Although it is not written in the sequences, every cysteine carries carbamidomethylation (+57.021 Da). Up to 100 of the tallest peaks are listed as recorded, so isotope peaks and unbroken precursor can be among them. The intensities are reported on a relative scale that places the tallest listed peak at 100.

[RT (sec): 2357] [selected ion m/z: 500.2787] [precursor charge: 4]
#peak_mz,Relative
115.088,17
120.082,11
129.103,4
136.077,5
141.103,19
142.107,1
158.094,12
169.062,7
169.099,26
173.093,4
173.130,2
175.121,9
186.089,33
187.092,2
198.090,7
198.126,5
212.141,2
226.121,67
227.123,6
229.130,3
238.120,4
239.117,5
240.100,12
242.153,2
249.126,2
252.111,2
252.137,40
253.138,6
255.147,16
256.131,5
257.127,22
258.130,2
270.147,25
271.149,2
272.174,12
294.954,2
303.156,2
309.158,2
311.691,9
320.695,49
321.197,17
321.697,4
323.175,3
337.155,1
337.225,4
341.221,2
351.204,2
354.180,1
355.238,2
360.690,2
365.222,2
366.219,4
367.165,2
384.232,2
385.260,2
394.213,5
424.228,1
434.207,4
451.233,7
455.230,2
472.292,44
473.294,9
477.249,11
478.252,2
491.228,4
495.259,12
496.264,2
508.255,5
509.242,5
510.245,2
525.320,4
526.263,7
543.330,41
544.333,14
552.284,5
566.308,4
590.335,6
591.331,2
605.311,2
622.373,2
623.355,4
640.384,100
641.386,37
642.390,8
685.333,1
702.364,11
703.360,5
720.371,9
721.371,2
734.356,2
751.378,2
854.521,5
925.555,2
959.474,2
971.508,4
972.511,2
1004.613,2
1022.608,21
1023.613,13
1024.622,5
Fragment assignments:
* 640.384 = y6+
* 226.121 = internal PQ
* 320.695 = y6++
* 472.292 = y4+
* 543.330 = y5+
* 252.137 = internal PAT-H2O
* 641.386 = y6+ iso1
* 186.089 = b2+
* 169.099 = internal AP
* 270.147 = internal PAT
* 257.127 = b3+
* 1022.608 = y10+
* 141.103 = internal AP-CO
* 321.197 = y6++ iso1
* 255.147 = y2-NH3+
* 544.333 = y5+ iso1
* 1023.613 = y10+ iso1
* 240.100 = b3-NH3+
* 158.094 = a2+
* 495.259 = internal PATPQ
* 272.174 = y2+
* 473.294 = y4+ iso1
* 175.121 = y1+
* 311.691 = y6-H2O++
* 642.390 = y6+ iso2
* 451.233 = internal PQPQ
* 526.263 = b6+
* 169.062 = b2-NH3+
* 227.123 = internal PQ iso1
* 253.138 = internal PAT-H2O iso1
* 508.255 = b6-H2O+
* 394.213 = internal PQPA
* 1024.622 = y10+ iso2
* 256.131 = internal PAS
* 854.521 = y8+
* 198.126 = internal PQ-CO
* 509.242 = b6-NH3+
* 239.117 = b3-H2O+
* 238.120 = internal PAS-H2O
* 623.355 = y6-NH3+
* 173.093 = internal AT
* 525.320 = y5-H2O+
* 321.697 = y6++ iso2
* 229.130 = a3+
* 323.175 = internal PQP
* 622.373 = y6-H2O+
* 959.474 = b10-NH3+
* 187.092 = b2+ iso1
* 271.149 = internal PAT iso1
* 385.260 = y3+
* 496.264 = internal PATPQ iso1
* 605.311 = b7-H2O+
* 925.555 = y9+
* 258.130 = b3+ iso1
* 734.356 = b8-NH3+
* 510.245 = b6-NH3+ iso1
* 751.378 = b8+
* 354.180 = b4+
* 142.107 = internal AP-CO iso1
* 337.155 = b4-NH3+
Assignment: NAAPATPQPQPATIPASLPR
ID confidence: 99%
Not ruled out: none
Mass error: +8.1 ppm
Share of listed intensity explained: 84%
Backbone bonds with an ion: 14 of 19
Protein: Docking protein 2 (DOK2, O60496)
Residues: 247-266
Taxon: Homo sapiens

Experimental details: The sample derives from Homo sapiens. The peptides result from digestion with trypsin. Method used for fragmentation: HCD.